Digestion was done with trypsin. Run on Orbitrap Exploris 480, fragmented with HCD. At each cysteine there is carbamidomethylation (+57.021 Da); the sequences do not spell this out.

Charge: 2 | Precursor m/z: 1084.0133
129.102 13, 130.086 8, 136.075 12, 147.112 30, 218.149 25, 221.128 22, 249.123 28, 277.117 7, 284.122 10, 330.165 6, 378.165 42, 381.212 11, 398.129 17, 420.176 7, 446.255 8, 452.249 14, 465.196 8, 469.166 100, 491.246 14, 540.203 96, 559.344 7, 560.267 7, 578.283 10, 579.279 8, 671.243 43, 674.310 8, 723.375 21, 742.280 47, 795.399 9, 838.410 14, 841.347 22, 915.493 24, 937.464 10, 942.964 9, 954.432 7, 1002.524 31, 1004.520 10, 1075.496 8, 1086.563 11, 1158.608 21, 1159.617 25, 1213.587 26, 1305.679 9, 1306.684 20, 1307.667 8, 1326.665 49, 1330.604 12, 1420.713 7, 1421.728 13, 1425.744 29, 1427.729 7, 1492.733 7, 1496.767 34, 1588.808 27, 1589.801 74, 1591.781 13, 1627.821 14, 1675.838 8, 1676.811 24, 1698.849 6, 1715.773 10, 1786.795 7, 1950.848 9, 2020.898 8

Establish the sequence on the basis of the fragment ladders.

Precursor m/z 1084.0133 at 2+ works out to 2166.012 Da neutral mass.

y series | from C-terminus | start H2O + H+ (19.018):
y1 147.112: +128.094 = K
y2 218.149: +71.037 = A
y3 381.212: +163.063 = Y
y4 452.249: +71.037 = A
y6 723.375: +271.126 = a mass that would fit D + R
y7 838.410: +115.035 = D
y8 937.464: +99.054 = V
y10 1213.587: +276.123 = a mass that would fit E + F
y11 1326.665: +113.078 = L/I
y12 1425.744: +99.079 = V
y13 1496.767: +71.023 = A
y14 1627.821: +131.054 = M
y15 1698.849: +71.028 = A
From the last y ion to the intact peptide (MH+): 468.17 = an unassigned stretch

b ladder, starting at 1.007 for a proton, read from the N-terminus:
b? 398.129: +397.122 = an unassigned stretch
b? 469.166: +71.037 = A
b? 540.203: +71.037 = A
b? 671.243: +131.040 = M
b? 742.280: +71.037 = A
b? 841.347: +99.067 = V
b? 954.432: +113.085 = L/I
b? 1715.773: +761.341 = an unassigned stretch
b? 1786.795: +71.022 = A
b? 2020.898: +234.103 = a mass that would fit A + Y, or F + S, or H + P
Final b -> MH+ less water: 128.11 = K

Partial sequence: [397.122]AAMAVL[276.123]VD[271.126]AYAK. Any L could be I.

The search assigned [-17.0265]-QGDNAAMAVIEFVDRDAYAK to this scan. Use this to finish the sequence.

[-17.0265]-QGDN accounts for the 397.122 gap (calc. 397.123).
EF accounts for the 276.123 gap (calc. 276.111).
RD accounts for the 271.126 gap (calc. 271.128).
Peptide mass: 2166.005 Da (calculated).

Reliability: secure, 99%
Marked peaks: 147.112 (y1), 218.149 (y2), 381.212 (y3), 452.249 (y4), 723.375 (y6), 838.410 (y7), 937.464 (y8), 1213.587 (y10), 1326.665 (y11), 1425.744 (y12), 1496.767 (y13), 1627.821 (y14), 1698.849 (y15), 398.129 (b4), 469.166 (b5), 540.203 (b6), 671.243 (b7), 742.280 (b8), 841.347 (b9), 954.432 (b10), 1715.773 (b16), 1786.795 (b17), 2020.898 (b19), 129.102 (y1-H2O), 130.086 (y1-NH3), 1075.496 (precursor-NH3 2+), 277.117 (EF internal), 136.075 (imm. Y)
Likely co-fragmented peptide: TFELSPADFGVSPCVLADIK, charge 2, m/z 1083.54; its peaks: 249.123 (b2), 378.165 (b3), 491.246 (b4), 559.344 (y5), 578.283 (b5), 915.493 (y8), 1002.524 (y9), 1158.608 (y11), 1305.679 (y12), 1420.713 (y13), 1588.808 (y15), 1675.838 (y16)